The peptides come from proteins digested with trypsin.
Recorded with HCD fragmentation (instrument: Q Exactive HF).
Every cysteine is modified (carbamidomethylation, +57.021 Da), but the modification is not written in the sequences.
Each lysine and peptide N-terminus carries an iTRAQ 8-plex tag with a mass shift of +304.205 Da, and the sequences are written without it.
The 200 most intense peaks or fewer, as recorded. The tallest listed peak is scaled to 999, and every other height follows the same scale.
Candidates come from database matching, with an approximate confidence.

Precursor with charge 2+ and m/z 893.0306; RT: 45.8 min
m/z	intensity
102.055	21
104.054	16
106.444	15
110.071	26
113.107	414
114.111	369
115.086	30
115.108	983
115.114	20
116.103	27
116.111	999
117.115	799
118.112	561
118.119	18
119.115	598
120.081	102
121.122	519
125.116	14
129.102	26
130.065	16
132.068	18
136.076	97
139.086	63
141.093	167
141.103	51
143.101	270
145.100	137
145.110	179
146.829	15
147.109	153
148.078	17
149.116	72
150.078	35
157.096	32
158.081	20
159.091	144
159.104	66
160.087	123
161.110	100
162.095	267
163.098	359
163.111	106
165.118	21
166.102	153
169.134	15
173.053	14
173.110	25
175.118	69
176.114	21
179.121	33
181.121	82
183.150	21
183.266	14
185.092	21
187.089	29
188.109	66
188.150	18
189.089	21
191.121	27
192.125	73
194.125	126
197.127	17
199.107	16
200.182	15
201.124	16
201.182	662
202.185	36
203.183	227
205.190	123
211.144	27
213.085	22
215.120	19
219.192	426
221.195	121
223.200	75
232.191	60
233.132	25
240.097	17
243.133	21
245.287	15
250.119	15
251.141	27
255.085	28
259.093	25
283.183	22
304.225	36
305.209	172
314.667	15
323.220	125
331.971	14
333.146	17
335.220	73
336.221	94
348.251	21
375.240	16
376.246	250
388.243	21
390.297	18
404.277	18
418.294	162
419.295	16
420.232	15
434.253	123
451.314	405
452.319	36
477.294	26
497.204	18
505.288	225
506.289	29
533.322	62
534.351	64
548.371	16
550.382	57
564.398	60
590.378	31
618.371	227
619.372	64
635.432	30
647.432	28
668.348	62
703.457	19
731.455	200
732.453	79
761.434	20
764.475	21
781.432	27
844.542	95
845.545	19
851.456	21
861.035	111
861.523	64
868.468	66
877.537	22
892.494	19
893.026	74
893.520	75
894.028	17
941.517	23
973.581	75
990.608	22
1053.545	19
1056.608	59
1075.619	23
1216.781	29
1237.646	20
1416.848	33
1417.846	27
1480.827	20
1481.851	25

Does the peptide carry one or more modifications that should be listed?
The answer is yes: oxidation on M9.

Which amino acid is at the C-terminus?
Lysine (K).

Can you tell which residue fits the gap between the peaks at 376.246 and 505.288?
Taking the difference yields 129.042, in agreement with glutamate (E), residue mass 129.043.

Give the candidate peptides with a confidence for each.
AELILETLM[Oxidation]K, probable

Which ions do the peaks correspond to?
451.314 y1+, 941.517 y5+, 376.246 b1+, 505.288 b2+, 618.371 b3+, 731.455 b4+, 844.542 b5+, 973.581 b6+, 534.351 y2-CH4SO+, 647.432 y3-CH4SO+, 990.608 y6-CH4SO+, 1056.608 b7-H2O+, 348.251 a1+, 477.294 a2+, 590.378 a3+, 703.457 a4+, 861.035 parent-CH4SO++, 893.026 parent++, 102.055 Imm-E, 104.054 Imm-M, 305.209 cleaved tag, 113.107 reporter ion, 114.111 reporter ion, 115.108 reporter ion, 115.114 reporter ion, 116.103 reporter ion, 116.111 reporter ion, 117.115 reporter ion, 118.112 reporter ion, 118.119 reporter ion, 119.115 reporter ion, 121.122 reporter ion, 452.319 y1+ isotope, 506.289 b2+ isotope, 619.372 b3+ isotope, 732.453 b4+ isotope, 845.545 b5+ isotope, 893.520 parent++ isotope, 894.028 parent++ 2nd isotope

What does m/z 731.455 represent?
The peak at m/z 731.455 comes from b4+, that is, the first 4 residues (AELI), charge 1+.

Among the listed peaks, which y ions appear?
y1 and y5.

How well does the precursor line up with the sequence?
Theory gives m/z 893.0362; the error is then -6.3 ppm.